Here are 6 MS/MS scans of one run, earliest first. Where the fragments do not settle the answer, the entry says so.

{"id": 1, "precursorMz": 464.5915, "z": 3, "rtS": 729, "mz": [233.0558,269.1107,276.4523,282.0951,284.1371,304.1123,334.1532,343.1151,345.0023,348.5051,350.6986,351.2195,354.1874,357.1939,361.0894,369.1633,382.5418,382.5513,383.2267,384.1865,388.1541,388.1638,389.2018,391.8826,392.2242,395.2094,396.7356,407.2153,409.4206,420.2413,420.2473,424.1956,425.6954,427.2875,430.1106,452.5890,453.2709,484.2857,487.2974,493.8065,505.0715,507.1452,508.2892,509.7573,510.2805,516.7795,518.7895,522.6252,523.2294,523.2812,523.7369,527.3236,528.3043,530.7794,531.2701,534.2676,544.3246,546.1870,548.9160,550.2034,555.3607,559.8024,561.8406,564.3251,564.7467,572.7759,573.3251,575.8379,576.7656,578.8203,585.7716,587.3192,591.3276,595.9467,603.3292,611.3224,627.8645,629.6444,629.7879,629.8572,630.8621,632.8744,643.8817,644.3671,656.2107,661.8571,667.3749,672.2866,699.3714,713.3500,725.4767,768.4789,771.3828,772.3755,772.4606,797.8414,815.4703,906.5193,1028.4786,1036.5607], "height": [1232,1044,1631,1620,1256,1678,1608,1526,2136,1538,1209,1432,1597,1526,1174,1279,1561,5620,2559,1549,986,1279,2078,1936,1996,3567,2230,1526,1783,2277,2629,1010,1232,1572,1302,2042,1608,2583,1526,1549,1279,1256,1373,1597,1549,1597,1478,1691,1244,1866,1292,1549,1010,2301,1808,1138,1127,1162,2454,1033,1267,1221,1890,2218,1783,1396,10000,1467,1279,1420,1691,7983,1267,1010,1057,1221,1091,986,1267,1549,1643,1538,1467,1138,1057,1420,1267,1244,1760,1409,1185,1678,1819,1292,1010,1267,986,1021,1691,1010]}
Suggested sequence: HMHKEIRQLLS
Probability correct: 85%
Mods: none; Intensity explained: 10%; Protein: SEC24 homolog C, COPII coat complex component (Sec24c, G3X972); Order not shown by the fragments: E5-Q8, L10-S11
Peaks accounted for:
b9 2+ 587.3192
b8 2+ 530.7794
y8 2+ 493.8065
b9-NH3 2+ 578.8203
b4 534.2676
y10 2+ 627.8645
b2 269.1107
b3-H2O 388.1541

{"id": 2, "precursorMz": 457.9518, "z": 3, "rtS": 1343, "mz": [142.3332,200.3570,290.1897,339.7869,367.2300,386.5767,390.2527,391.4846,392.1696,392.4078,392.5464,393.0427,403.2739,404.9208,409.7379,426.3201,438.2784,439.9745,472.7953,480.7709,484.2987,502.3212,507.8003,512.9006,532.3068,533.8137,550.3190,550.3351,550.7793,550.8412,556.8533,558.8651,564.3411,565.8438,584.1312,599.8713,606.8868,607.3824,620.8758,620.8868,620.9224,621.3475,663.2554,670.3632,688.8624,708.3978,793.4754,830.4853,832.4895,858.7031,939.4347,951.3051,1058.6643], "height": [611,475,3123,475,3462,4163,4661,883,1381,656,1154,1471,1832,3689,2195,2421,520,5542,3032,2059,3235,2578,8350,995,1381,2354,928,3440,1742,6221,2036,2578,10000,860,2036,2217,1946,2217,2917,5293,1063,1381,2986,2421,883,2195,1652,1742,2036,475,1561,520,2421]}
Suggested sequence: unknown

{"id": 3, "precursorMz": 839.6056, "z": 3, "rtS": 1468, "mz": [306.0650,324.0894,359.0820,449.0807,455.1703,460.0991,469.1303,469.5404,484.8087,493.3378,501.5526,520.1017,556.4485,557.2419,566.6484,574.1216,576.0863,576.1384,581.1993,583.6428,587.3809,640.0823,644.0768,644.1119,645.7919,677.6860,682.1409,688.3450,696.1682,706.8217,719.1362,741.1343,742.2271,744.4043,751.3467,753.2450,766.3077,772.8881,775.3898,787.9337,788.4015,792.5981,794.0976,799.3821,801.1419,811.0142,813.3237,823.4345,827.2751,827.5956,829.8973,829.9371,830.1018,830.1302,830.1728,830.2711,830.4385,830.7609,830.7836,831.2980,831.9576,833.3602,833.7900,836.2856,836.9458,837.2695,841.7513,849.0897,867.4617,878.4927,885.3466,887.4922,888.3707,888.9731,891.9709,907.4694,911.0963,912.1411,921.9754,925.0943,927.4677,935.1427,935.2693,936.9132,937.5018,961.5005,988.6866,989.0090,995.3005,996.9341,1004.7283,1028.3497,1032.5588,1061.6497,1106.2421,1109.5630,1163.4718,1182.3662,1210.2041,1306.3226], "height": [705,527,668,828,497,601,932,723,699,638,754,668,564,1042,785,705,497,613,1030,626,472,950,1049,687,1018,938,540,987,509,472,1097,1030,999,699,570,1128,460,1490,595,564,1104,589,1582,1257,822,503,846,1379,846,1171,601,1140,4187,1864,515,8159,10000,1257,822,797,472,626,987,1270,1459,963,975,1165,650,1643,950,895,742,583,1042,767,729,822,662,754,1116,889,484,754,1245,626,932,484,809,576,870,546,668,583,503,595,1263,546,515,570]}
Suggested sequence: no peptide assigned

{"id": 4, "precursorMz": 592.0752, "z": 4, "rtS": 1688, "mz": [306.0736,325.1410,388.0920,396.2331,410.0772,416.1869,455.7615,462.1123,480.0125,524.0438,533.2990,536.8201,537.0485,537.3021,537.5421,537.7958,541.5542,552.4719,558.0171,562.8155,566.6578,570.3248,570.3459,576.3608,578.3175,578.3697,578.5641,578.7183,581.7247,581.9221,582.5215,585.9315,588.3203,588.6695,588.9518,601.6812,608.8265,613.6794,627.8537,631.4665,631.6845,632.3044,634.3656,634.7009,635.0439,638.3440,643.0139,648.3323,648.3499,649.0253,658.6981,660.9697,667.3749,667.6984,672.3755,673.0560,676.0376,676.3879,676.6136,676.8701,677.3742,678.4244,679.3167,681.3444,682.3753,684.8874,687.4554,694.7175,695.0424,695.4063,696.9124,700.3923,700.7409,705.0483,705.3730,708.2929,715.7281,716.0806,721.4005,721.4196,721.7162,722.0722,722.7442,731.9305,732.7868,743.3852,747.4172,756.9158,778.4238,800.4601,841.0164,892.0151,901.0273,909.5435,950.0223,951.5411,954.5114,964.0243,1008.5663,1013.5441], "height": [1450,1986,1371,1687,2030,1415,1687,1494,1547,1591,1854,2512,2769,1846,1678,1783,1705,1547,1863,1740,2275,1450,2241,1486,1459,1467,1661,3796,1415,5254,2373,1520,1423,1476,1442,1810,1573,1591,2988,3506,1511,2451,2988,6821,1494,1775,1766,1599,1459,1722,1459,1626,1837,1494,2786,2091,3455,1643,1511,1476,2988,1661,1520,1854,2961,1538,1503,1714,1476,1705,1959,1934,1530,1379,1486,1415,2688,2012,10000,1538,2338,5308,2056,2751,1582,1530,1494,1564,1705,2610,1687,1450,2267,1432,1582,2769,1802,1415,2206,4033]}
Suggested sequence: unassigned

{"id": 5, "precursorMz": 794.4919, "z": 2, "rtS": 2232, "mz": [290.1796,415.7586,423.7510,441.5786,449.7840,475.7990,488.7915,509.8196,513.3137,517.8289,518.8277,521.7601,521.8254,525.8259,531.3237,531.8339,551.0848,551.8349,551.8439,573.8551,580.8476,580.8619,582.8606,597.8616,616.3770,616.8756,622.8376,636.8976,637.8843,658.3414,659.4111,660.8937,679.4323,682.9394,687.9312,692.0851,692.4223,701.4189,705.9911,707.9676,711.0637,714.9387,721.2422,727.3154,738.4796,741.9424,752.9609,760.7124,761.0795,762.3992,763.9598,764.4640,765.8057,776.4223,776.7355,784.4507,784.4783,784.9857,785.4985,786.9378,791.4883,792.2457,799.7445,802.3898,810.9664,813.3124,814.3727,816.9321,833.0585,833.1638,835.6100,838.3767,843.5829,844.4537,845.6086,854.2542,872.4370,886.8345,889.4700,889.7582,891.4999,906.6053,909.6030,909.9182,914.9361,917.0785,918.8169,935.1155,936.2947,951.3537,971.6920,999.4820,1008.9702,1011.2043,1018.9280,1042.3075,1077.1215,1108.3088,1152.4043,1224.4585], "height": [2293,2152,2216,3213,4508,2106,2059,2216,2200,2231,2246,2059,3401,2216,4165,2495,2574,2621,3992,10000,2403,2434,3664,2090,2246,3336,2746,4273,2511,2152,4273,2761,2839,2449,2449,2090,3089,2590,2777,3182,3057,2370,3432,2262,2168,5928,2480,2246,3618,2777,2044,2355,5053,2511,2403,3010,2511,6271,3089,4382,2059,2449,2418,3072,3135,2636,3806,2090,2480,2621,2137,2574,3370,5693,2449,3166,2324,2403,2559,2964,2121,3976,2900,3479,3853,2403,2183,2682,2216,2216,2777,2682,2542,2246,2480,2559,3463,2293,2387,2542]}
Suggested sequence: none found

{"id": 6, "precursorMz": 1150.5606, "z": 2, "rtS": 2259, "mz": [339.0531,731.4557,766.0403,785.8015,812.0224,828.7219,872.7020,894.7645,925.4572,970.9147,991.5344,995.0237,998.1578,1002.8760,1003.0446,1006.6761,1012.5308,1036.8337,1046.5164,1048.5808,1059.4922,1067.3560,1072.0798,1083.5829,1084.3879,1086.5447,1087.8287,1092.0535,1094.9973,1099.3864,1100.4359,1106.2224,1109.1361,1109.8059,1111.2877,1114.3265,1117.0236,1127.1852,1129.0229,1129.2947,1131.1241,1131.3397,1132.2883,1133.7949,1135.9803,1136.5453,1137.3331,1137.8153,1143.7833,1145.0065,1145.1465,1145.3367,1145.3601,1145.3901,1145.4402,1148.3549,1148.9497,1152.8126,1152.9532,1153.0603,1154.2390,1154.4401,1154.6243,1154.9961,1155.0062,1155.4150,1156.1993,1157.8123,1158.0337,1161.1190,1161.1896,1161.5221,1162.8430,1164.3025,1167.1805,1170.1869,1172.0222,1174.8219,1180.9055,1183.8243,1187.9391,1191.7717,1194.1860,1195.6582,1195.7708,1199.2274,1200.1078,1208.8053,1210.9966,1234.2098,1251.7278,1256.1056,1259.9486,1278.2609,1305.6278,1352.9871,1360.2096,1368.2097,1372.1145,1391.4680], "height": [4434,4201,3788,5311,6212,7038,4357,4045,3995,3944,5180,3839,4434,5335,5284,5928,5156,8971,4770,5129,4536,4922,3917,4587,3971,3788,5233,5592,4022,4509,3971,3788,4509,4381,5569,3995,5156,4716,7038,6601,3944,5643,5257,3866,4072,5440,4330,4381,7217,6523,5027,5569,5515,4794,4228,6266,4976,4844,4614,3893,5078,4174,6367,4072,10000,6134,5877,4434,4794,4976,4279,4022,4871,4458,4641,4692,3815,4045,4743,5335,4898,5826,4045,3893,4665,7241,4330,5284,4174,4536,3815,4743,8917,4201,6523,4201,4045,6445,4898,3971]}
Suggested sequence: no reliable match

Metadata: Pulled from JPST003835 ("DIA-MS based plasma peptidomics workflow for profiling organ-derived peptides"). Sampled organism(s): Mus musculus. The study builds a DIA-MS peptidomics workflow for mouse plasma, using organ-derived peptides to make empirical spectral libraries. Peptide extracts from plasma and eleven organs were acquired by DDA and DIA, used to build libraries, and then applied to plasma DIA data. Data were acquired on peptides that had not been treated with a protease. Run on timsTOF HT.